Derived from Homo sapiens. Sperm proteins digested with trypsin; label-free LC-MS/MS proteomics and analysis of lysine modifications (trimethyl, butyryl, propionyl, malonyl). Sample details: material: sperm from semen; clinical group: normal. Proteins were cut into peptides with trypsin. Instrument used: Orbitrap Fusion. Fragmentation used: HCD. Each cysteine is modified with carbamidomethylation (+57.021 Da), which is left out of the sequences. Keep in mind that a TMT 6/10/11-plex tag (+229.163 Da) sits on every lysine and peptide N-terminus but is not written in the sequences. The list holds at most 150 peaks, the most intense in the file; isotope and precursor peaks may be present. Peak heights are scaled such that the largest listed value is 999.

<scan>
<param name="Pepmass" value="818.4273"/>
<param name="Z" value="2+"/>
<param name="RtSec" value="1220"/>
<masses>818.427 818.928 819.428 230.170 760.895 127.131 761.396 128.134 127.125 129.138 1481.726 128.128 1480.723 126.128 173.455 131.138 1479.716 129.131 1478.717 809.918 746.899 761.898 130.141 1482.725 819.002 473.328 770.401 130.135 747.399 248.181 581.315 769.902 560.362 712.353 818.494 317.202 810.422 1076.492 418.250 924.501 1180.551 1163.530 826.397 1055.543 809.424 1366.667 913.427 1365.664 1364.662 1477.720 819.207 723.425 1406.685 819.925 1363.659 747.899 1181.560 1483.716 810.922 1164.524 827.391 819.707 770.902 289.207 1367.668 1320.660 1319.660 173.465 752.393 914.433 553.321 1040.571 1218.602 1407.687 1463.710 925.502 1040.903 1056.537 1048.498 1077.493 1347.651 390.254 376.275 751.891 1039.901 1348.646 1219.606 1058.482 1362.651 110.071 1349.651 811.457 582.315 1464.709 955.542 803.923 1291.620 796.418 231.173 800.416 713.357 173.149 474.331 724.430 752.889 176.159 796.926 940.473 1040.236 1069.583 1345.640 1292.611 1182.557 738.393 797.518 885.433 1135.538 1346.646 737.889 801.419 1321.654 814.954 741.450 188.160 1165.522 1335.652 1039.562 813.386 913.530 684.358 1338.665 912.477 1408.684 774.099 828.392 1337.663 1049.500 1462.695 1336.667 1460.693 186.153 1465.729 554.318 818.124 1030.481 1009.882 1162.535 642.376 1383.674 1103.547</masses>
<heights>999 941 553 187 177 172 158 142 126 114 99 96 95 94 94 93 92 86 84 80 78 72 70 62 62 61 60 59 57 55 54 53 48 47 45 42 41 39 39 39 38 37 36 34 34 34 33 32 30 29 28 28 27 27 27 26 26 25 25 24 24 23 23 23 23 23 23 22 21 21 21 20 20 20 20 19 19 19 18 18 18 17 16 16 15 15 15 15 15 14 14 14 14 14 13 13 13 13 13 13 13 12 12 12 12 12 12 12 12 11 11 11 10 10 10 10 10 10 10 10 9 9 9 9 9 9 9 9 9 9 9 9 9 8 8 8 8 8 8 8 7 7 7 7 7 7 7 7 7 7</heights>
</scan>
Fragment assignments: 473.328 -> y2; 560.362 -> y3; 723.425 -> y4; 924.501 -> y6; 1055.543 -> y7; 1218.602 -> y8; 1319.660 -> y9; 317.202 -> b1; 418.250 -> b2; 581.315 -> b3; 712.353 -> b4; 826.397 -> b5; 913.427 -> b6; 1076.492 -> b7; 1163.530 -> b8; 760.895 -> b9 2+; 1058.482 -> b7-H2O; 751.891 -> b9-H2O 2+; 289.207 -> a1; 390.254 -> a2; 553.321 -> a3; 684.358 -> a4; 885.433 -> a6; 1048.498 -> a7; 809.424 -> prec-H2O 2+; 809.918 -> prec-NH3 2+; 818.427 -> prec 2+; 230.170 -> cleaved tag; 126.128 -> reporter ion; 127.125 -> reporter ion; 127.131 -> reporter ion; 128.128 -> reporter ion; 128.134 -> reporter ion; 129.131 -> reporter ion; 129.138 -> reporter ion; 130.135 -> reporter ion; 130.141 -> reporter ion; 131.138 -> reporter ion; 231.173 -> cleaved tag M+1; 474.331 -> y2 M+1; 582.315 -> b3 M+1; 713.357 -> b4 M+1; 724.430 -> y4 M+1; 752.393 -> b9-H2O 2+ M+1; 752.889 -> b9-H2O 2+ M+2; 761.396 -> b9 2+ M+1; 761.898 -> b9 2+ M+2; 810.422 -> prec-NH3 2+ M+1; 810.922 -> prec-NH3 2+ M+2; 818.928 -> prec 2+ M+1; 819.428 -> prec 2+ M+2; 819.925 -> prec 2+ M+3; 914.433 -> b6 M+1; 925.502 -> y6 M+1; 1049.500 -> a7 M+1; 1056.537 -> y7 M+1; 1077.493 -> b7 M+1; 1164.524 -> b8 M+1; 1165.522 -> b8 M+2; 1219.606 -> y8 M+1; 1320.660 -> y9 M+1; 1321.654 -> y9 M+2
Candidate sequences:
- STYMNSYSKP | firm
Mods: only the fixed ones
Elemental formula: C67[13C]8H116N14[15N]2O22S
Calculated mass: 1634.8380 Da
Error: +1.3 ppm
Backbone bonds with an ion: 9 of 9
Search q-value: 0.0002
Source protein: Cilia- and flagella-associated protein 68 (CFAP68, Q9H5F2)
Observed mass: 1634.840 Da
Residues the ladder does not order: none